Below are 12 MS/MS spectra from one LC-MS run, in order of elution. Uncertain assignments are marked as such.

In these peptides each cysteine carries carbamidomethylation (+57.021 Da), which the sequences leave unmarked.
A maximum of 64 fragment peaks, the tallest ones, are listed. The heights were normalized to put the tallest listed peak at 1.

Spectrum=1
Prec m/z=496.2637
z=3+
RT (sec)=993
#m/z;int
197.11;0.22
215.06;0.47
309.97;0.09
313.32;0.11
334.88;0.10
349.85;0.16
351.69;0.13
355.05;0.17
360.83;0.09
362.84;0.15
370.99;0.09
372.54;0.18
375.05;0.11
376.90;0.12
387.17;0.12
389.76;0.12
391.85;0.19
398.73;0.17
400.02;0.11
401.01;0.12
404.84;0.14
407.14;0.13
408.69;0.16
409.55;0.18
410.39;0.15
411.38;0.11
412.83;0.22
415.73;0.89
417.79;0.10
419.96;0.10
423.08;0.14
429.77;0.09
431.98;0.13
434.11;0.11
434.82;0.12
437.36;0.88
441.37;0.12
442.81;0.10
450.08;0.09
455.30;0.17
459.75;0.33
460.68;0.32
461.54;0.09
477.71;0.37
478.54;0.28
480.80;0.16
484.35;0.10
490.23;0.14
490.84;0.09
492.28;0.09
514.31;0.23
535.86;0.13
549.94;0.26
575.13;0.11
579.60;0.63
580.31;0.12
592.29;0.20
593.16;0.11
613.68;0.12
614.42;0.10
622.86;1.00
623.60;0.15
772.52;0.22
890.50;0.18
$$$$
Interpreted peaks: none made
Top candidate: no peptide assigned

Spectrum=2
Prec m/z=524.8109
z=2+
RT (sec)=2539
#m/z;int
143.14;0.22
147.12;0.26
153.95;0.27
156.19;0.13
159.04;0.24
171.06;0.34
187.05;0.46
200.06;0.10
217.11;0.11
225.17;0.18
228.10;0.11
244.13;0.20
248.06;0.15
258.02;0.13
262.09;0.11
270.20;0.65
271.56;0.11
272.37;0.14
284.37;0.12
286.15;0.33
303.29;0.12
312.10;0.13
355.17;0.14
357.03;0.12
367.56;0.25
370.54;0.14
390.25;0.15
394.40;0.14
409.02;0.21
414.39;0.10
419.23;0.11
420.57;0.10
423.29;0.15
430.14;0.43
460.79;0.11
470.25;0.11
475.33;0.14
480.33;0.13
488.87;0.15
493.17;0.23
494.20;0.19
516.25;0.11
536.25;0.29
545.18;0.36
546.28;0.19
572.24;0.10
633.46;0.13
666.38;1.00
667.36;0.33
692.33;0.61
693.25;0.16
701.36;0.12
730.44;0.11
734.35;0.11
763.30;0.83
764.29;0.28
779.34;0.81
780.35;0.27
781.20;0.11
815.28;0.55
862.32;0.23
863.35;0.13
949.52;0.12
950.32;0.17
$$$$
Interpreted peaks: 147.12 y1+, 244.13 y2+, 480.33 y4+, 666.38 y6+, 779.34 y7+, 390.25 y7++, 949.52 y9+, 475.33 y9++, 270.20 b3+, 667.36 y6+ 13C, 780.35 y7+ 13C
Top candidate: VGILGEVHPK
Assignment confidence: 60%

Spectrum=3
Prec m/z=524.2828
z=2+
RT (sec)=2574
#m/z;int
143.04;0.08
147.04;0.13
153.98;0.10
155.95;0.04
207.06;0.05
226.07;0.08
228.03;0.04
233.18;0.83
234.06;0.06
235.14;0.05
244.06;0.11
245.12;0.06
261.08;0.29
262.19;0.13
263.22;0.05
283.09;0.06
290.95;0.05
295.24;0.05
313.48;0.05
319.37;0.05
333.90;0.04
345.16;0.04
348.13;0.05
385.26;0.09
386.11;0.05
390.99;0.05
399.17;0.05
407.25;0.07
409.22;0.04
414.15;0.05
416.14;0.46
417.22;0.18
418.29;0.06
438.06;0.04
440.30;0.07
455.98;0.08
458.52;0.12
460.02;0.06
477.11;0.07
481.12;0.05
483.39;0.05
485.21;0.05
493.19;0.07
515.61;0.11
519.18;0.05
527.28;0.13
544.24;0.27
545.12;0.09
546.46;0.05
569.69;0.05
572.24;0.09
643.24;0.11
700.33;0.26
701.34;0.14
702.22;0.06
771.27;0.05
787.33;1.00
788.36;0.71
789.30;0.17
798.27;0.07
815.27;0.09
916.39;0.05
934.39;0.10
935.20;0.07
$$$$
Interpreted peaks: 416.14 y4+, 544.24 y5+, 643.24 y6+, 700.33 y7+, 787.33 y8+, 934.39 y9+, 261.08 b2+, 348.13 b3+, 399.17 y4-NH3+, 527.28 y5-NH3+, 385.26 y8-H2O++, 916.39 y9-H2O+, 244.06 b2-NH3+, 798.27 b8-H2O+, 233.18 a2+, 545.12 y5+ 13C, 701.34 y7+ 13C, 935.20 y9+ 13C
Top candidate: LFSGVQPSGR
Assignment confidence: 98%

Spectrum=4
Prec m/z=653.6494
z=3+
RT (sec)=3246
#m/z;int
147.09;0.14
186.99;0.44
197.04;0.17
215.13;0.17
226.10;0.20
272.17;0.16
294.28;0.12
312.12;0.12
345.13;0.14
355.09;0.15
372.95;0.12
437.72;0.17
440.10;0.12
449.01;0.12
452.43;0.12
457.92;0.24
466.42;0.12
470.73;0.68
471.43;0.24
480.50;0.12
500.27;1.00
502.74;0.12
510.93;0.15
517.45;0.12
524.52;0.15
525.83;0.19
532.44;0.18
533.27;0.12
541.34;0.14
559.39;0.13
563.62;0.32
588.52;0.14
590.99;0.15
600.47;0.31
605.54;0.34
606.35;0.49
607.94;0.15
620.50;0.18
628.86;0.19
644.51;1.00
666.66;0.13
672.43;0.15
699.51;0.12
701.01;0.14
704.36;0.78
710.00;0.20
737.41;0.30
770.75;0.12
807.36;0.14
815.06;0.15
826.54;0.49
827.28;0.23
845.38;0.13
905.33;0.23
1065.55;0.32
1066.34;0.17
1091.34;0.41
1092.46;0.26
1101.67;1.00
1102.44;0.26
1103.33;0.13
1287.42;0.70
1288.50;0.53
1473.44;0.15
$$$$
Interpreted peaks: 147.09 y1+, 294.28 y2+, 905.33 y7+, 502.74 y8++, 1091.34 y9+, 1287.42 y11+, 644.51 y11++, 1473.44 y13+, 737.41 y13++, 215.13 b2+, 197.04 b2-H2O+, 312.12 b3-H2O+, 186.99 a2+, 1092.46 y9+ 13C, 1288.50 y11+ 13C
Top candidate: ITDGVGEPVSVEESHEFK
Assignment confidence: 98%

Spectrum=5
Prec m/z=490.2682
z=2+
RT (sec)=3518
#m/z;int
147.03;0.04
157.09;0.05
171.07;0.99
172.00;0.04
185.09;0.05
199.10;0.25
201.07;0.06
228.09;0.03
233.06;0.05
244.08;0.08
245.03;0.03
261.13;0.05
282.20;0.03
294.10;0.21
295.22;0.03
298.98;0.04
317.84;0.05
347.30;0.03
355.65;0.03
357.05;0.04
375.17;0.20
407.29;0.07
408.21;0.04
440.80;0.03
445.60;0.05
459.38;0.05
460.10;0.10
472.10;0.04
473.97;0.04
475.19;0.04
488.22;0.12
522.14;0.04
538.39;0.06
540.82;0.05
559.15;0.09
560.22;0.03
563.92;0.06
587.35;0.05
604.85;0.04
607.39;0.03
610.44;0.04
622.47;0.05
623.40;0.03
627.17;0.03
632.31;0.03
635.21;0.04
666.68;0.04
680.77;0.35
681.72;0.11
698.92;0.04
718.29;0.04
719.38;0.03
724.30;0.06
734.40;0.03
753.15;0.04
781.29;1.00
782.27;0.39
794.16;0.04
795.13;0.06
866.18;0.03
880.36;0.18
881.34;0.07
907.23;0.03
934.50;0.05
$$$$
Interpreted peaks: 147.03 y1+, 294.10 y2+, 407.29 y3+, 724.30 y6+, 781.29 y7+, 880.36 y8+, 199.10 b2+, 171.07 a2+, 228.09 a3+, 782.27 y7+ 13C, 881.34 y8+ 13C
Top candidate: VVGGEMIFK
Assignment confidence: 95%

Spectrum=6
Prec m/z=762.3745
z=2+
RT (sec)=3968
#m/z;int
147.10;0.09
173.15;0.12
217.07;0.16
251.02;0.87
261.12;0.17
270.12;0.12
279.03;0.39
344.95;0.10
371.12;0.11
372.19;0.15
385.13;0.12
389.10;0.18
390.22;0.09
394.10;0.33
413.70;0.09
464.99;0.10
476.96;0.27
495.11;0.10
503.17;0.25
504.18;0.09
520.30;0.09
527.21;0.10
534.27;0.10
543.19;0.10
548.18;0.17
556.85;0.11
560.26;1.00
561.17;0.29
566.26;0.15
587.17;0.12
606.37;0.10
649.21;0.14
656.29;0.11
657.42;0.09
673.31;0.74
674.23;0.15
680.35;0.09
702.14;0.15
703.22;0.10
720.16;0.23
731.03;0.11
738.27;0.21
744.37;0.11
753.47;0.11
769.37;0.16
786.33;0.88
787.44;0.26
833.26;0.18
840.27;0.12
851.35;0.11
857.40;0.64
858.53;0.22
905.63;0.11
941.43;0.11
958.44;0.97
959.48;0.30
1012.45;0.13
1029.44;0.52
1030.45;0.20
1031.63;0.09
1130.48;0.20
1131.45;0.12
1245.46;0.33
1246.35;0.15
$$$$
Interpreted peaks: none made
Top candidate: no peptide assigned

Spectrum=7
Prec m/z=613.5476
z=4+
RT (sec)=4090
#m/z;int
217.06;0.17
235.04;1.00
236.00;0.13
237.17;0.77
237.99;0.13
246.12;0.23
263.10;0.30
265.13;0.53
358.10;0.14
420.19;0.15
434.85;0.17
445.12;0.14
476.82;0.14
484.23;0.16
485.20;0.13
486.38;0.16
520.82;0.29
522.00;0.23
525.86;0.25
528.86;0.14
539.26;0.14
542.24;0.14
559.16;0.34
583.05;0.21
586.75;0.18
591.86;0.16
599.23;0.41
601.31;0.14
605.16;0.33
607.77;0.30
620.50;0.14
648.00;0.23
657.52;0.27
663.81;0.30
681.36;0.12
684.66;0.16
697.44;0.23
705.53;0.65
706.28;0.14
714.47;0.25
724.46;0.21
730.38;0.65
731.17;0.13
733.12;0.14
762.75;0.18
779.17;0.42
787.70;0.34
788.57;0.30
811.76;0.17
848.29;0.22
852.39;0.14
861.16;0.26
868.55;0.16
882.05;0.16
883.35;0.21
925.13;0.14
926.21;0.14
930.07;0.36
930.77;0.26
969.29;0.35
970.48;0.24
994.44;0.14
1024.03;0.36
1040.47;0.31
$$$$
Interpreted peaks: 969.29 y8+, 1040.47 y9+, 520.82 y9++, 930.07 y16++, 730.38 y19+++, 263.10 b2+, 484.23 b8++, 706.28 b12++, 697.44 b12-H2O++, 235.04 a2+, 970.48 y8+ 13C
Top candidate: DFTTKPNYSEEVASQIDHEIK
Assignment confidence: 80%

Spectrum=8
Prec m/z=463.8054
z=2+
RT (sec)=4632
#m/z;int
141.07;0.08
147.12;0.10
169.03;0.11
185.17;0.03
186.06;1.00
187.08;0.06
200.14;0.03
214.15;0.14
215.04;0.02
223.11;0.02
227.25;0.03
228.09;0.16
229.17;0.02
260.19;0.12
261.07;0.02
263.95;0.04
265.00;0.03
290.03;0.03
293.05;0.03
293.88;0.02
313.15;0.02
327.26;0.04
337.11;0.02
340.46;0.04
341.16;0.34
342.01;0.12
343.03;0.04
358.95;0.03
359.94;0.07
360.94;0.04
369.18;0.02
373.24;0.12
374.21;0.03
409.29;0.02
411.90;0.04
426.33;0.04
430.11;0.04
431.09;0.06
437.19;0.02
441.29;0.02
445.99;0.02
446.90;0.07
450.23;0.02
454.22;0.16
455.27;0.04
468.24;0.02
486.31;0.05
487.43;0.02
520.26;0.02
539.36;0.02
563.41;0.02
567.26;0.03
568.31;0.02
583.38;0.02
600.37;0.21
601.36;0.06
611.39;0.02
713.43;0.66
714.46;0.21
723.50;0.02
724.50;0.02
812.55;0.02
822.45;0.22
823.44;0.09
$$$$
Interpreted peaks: 147.12 y1+, 260.19 y2+, 373.24 y3+, 486.31 y4+, 600.37 y5+, 713.43 y6+, 214.15 b2+, 327.26 b3+, 583.38 y5-NH3+, 186.06 a2+, 374.21 y3+ 13C, 487.43 y4+ 13C, 601.36 y5+ 13C, 714.46 y6+ 13C
Top candidate: NVLNILLK
Assignment confidence: 98%

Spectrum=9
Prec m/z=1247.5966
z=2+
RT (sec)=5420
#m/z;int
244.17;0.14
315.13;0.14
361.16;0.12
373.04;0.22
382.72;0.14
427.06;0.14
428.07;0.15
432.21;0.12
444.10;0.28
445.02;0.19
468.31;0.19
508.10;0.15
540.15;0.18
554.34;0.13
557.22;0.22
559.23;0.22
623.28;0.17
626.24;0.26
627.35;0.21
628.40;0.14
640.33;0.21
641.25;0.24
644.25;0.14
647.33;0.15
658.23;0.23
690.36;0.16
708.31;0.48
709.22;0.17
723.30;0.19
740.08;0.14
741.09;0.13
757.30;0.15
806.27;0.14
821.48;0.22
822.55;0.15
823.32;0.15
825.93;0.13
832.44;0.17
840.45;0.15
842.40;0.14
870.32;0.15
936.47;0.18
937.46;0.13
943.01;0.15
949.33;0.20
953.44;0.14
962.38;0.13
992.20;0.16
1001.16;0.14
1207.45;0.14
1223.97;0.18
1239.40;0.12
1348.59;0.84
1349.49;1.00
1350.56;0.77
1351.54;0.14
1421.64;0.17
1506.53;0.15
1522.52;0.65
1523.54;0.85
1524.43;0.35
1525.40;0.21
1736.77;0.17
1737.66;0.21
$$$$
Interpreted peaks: none made
Top candidate: no reliable match

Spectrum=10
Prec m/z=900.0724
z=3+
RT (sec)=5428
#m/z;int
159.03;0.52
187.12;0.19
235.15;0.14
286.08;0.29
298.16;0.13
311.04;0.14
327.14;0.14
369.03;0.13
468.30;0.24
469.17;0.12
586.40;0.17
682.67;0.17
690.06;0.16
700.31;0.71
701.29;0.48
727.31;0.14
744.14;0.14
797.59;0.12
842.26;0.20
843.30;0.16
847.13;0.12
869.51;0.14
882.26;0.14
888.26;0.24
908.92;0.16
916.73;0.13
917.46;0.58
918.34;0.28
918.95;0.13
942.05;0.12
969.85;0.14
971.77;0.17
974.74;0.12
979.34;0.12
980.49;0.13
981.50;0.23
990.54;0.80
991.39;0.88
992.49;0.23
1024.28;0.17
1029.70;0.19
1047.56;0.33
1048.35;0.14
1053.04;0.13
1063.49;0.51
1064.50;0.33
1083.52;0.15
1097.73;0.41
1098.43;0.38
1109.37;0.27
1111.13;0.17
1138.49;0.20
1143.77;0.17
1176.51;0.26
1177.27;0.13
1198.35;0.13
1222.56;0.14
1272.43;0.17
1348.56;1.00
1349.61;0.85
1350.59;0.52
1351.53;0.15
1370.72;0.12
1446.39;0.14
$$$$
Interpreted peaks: none made
Top candidate: no peptide assigned

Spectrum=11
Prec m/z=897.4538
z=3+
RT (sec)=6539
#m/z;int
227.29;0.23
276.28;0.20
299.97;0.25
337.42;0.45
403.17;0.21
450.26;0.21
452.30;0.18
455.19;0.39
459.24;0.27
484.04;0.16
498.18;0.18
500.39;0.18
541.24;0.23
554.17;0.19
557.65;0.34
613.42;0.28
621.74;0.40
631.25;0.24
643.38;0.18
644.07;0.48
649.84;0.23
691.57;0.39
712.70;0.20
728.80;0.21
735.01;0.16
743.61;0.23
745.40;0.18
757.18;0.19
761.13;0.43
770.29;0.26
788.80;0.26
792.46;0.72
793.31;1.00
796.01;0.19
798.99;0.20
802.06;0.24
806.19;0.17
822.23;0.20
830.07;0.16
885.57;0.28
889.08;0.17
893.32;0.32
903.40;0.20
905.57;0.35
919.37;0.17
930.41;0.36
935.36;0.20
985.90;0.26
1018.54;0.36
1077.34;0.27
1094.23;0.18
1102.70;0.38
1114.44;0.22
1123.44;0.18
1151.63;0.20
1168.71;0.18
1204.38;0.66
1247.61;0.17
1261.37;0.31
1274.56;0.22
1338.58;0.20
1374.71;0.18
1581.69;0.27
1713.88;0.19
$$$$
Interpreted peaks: 276.28 y2+, 691.57 y6+, 792.46 y7+, 905.57 y8+, 1018.54 y9+, 1204.38 y11+, 1094.23 y20++, 903.40 b8+, 893.32 b16++, 735.01 b13-H2O++, 885.57 b8-H2O+ or y16-H2O++
Top candidate: LENFLNGDIDEILDALITTDQAEK
Assignment confidence: 90%

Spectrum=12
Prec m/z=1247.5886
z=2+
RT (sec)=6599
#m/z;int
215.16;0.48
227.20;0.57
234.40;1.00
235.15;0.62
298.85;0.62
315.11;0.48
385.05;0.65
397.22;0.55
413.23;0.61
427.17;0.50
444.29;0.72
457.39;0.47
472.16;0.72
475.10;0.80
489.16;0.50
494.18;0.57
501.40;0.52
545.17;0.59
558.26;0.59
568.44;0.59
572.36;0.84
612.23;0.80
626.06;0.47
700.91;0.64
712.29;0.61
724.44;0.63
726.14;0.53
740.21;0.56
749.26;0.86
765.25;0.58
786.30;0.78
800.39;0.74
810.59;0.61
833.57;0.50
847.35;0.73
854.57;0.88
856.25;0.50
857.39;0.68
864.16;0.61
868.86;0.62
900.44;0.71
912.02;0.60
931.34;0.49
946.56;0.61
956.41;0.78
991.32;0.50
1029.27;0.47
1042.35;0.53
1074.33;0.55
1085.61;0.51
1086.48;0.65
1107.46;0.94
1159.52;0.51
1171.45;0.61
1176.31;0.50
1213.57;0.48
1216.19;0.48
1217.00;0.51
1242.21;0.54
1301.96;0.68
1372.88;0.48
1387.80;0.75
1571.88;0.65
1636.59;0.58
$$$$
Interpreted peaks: none made
Top candidate: not identified

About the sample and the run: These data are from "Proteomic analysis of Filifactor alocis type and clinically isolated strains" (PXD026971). Sample origin: Filifactor alocis. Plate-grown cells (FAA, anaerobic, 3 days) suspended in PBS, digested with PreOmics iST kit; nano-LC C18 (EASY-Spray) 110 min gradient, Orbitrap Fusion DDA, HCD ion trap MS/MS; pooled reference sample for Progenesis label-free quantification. Conditions of this sample: material: cells; medium: fastidious anaerobe agar; time: 3 days; extract: tryptic digest (PreOmics iST). The proteins underwent trypsin digestion. Measured on Orbitrap Fusion (HCD). Low-resolution MS/MS; allow 0.5 m/z on fragment masses.